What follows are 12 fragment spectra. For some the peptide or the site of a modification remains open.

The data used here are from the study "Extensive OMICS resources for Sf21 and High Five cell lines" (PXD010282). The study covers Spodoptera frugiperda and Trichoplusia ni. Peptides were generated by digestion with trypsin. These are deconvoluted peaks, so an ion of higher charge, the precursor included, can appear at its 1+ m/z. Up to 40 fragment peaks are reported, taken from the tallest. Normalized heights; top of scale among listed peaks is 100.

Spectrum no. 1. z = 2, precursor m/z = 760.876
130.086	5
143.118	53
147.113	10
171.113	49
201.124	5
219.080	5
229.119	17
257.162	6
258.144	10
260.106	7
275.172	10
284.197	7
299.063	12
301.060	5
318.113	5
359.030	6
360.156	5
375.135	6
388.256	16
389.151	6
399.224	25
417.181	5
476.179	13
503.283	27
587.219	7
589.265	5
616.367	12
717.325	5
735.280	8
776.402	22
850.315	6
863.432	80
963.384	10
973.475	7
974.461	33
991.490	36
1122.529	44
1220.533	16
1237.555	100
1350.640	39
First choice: AVIDMQSC[+57.0215]LDLQK
Assignment confidence: very high, 99%
Not ruled out: none found
Elemental formula: C63H109N17O22S2; Bond coverage: 11 of 12
Fragment ions:
130.086: y1-NH3
143.118: a2
147.113: y1
171.113: b2
201.124: ID-CO internal
229.119: ID internal
257.162: y2-H2O
258.144: y2-NH3
260.106: MQ internal
275.172: y2
284.197: b3
375.135: DMQ internal
388.256: y3
389.151: C[+57.0215]LD internal
399.224: b4
476.179: SC[+57.0215]LD internal
503.283: y4
616.367: y5
776.402: y6
863.432: y7
973.475: y8-H2O
974.461: y8-NH3
991.490: y8
1122.529: y9
1220.533: y10-NH3
1237.555: y10
1350.640: y11

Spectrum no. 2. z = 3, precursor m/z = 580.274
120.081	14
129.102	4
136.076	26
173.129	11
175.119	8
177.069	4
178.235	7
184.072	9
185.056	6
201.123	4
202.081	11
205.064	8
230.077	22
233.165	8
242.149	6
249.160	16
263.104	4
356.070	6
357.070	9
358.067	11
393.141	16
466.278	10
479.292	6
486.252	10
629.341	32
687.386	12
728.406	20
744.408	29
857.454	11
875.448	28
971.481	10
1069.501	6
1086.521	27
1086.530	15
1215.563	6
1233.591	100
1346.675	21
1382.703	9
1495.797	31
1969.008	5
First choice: NDYIFDNEVYYKR
Assignment confidence: very high, 99%
Not ruled out: none found
Elemental formula: C80H111N19O25; Bond coverage: 10 of 12
Fragment ions:
120.081: F immonium
136.076: Y immonium
175.119: y1
202.081: a2
230.077: b2
263.104: FD internal
393.141: b3
466.278: y3
486.252: y7(2+)
629.341: y4
728.406: y5
857.454: y6
1069.501: y8-NH3
1086.521: y8
1233.591: y9
1346.675: y10

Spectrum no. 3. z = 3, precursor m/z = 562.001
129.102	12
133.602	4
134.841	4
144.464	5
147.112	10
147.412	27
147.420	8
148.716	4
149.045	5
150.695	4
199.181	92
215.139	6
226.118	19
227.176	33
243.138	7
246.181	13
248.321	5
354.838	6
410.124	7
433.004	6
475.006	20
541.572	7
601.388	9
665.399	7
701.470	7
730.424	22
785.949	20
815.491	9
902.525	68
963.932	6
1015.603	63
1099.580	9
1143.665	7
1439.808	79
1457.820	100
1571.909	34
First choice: IIEANKLSDVIEIVK
Assignment confidence: very high, 99%
Not ruled out: none found
Elemental formula: C76H134N18O24; Bond coverage: 8 of 14
Fragment ions:
129.102: y1-H2O
147.112: y1
199.181: a2
227.176: b2
246.181: y2
601.388: y5
785.949: y14(2+)
815.491: y7
902.525: y8
1015.603: y9
1439.808: y13-H2O
1457.820: y13

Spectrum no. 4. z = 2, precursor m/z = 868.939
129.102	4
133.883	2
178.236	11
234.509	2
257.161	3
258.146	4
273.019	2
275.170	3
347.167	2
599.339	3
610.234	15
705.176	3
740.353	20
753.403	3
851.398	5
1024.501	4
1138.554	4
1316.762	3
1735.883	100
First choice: KEDLLNGEDFTTVQK
Assignment confidence: high, 90%
Not ruled out: none found
Elemental formula: C75H121N19O28; Bond coverage: 4 of 14
Fragment ions:
129.102: y1-H2O
257.161: y2-H2O
258.146: b2
275.170: y2
599.339: b5
1024.501: y9
1138.554: y10

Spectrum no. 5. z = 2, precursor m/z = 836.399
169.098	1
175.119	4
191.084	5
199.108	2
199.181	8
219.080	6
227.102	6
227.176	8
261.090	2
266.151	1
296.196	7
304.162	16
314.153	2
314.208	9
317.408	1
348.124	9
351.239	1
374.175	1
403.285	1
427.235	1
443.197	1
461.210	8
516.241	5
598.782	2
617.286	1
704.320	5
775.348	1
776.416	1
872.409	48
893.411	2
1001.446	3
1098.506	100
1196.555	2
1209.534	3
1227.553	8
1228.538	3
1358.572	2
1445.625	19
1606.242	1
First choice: ILSMEPEPASTPDER
Assignment confidence: very high, 99%
Not ruled out: none found
Elemental formula: C70H114N18O27S; Bond coverage: 12 of 14
Fragment ions:
169.098: PA internal
175.119: y1
191.084: SM-CO internal
199.108: TP internal
199.181: a2
219.080: SM internal
227.102: EP internal
227.176: b2
261.090: ME internal
296.196: b3-H2O
304.162: y2
314.208: b3
348.124: SME internal
427.235: b4-H2O
461.210: LSME internal
516.241: y4
617.286: y5
704.320: y6
775.348: y7
872.409: y8
1001.446: y9
1098.506: y10
1209.534: y11-H2O
1227.553: y11
1358.572: y12
1445.625: y13

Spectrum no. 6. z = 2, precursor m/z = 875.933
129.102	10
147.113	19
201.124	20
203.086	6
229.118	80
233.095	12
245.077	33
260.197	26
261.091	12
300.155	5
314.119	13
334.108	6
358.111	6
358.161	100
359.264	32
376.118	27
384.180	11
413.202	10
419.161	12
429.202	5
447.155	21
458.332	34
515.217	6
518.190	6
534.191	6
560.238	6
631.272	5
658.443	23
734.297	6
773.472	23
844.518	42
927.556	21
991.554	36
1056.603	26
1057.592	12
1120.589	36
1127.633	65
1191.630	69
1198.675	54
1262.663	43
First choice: LDEMAAEM[+15.9949]ADSIVVLK
Assignment confidence: very high, 99%
Not ruled out: none found
Elemental formula: C74H127N17O27S2; Bond coverage: 13 of 15
Fragment ions:
129.102: y1-H2O
147.113: y1
201.124: a2
203.086: MA internal
229.118: b2
233.095: EM-CO internal
245.077: DE internal
260.197: y2
261.091: EM internal
334.108: M[+15.9949]AD internal
358.161: b3
359.264: y3
376.118: DEM internal
419.161: AAEM[+15.9949] internal
447.155: DEMA internal
458.332: y4
560.238: b5
631.272: b6
658.443: y6
773.472: y7
844.518: y8
927.556: y9-CH4SO
991.554: y9
1120.589: y10
1127.633: y11-CH4SO
1191.630: y11
1262.663: y12

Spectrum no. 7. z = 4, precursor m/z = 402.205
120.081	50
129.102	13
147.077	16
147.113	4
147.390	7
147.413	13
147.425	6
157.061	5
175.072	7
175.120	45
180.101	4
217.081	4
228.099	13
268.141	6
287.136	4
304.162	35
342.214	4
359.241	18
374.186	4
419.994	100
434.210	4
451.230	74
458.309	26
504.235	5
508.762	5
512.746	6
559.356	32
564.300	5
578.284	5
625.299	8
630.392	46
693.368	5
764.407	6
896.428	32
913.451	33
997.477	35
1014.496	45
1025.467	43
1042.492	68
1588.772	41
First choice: QRELDRDELFER
Assignment confidence: high, 90%
Not ruled out: none found
Elemental formula: C67H108N22O24; Bond coverage: 5 of 11
Fragment ions:
120.081: F immonium
175.120: y1
268.141: b2-NH3
287.136: y2-NH3
304.162: y2
451.230: y3
512.746: b8-H2O(2+)
625.299: b5-NH3
896.428: b7-NH3
913.451: b7
1014.496: a8
1025.467: b8-NH3
1042.492: b8

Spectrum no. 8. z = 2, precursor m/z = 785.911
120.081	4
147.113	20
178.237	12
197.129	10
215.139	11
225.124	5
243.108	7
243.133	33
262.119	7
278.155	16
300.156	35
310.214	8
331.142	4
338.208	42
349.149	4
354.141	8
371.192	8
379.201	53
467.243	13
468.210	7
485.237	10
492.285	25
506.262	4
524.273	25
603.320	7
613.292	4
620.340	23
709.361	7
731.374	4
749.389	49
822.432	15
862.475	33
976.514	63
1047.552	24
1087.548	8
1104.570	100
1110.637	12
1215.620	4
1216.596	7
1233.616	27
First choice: [-17.0265]-QILEGANLEQITMK
Assignment confidence: very high, 99%
Not ruled out: none found
Elemental formula: C68H115N17O23S; Bond coverage: 12 of 13
Fragment ions:
147.113: y1
197.129: a2
215.139: IT internal
225.124: b2
243.108: GAN internal
243.133: LE internal
278.155: y2
300.156: LEG internal
310.214: a3
338.208: b3
371.192: LEQ internal
379.201: y3
485.237: NLEQ internal
492.285: y4
506.262: b5-H2O
524.273: b5
603.320: y5-NH3
620.340: y5
731.374: y6-H2O
749.389: y6
822.432: b8
862.475: y7
976.514: y8
1047.552: y9
1087.548: y10-NH3
1104.570: y10
1216.596: y11-NH3
1233.616: y11

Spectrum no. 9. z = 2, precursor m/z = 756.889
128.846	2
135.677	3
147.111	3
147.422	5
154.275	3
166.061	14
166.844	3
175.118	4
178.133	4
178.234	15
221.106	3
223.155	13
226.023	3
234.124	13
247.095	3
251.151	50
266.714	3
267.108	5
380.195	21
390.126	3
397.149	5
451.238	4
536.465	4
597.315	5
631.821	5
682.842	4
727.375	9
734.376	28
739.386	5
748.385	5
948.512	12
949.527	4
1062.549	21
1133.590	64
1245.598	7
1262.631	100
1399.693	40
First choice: LHEANTLHQFFR
Assignment confidence: very high, 99%
Not ruled out: none found
Elemental formula: C69H101N21O18; Bond coverage: 8 of 11
Fragment ions:
175.118: y1
223.155: a2
251.151: b2
267.108: HE internal
380.195: b3
597.315: y4
631.821: y10(2+)
734.376: y5
748.385: parent-NH3(2+)
948.512: y7
1062.549: y8
1133.590: y9
1245.598: y10-NH3
1262.631: y10
1399.693: y11

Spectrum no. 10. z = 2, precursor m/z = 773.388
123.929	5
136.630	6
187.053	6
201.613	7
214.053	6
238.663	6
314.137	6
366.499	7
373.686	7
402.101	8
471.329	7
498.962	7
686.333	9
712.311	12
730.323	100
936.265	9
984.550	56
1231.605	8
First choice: TM[+15.9949]QANPALAATNGAAK
Assignment confidence: low, 60%
Not ruled out: none of these (low, 40%)
Fragment ions:
686.333: y8-NH3
712.311: b7-H2O
730.323: b7
984.550: y11

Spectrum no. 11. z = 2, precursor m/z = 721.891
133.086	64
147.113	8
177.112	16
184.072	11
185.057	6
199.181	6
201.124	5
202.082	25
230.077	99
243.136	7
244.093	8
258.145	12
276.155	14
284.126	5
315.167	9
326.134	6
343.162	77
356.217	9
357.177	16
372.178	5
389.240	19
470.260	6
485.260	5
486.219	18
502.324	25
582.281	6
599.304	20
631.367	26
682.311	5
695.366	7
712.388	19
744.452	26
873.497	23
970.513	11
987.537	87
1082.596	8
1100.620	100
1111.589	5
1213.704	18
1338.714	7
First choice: NDILNEIELLEK
Assignment confidence: very high, 99%
Not ruled out: none found
Elemental formula: C63H107N15O23; Bond coverage: 10 of 11
Fragment ions:
147.113: y1
202.082: a2
230.077: b2
243.136: EI internal
244.093: NE internal
258.145: y2-H2O
276.155: y2
315.167: a3
326.134: b3-NH3
343.162: b3
356.217: IEL internal
357.177: LNE internal
372.178: EIE internal
389.240: y3
470.260: ILNE internal
485.260: EIEL internal
486.219: NEIE internal
502.324: y4
631.367: y5
682.311: b6-NH3
744.452: y6
873.497: y7
970.513: y8-NH3
987.537: y8
1100.620: y9
1213.704: y10

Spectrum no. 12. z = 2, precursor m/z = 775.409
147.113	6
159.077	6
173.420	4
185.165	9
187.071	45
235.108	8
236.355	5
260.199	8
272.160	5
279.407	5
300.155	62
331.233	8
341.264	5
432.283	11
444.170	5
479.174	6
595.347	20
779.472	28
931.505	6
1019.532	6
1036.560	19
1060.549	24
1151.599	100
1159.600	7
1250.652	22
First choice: GELVDQEALYTALK
Assignment confidence: very high, 99%
Not ruled out: none found
Elemental formula: C69H112N16O24; Bond coverage: 10 of 13
Fragment ions:
147.113: y1
159.077: a2
187.071: b2
260.199: y2
272.160: a3
300.155: b3
331.233: y3
432.283: y4
444.170: DQEA internal
595.347: y5
779.472: y7
1019.532: y9-NH3
1036.560: y9
1151.599: y10
1250.652: y11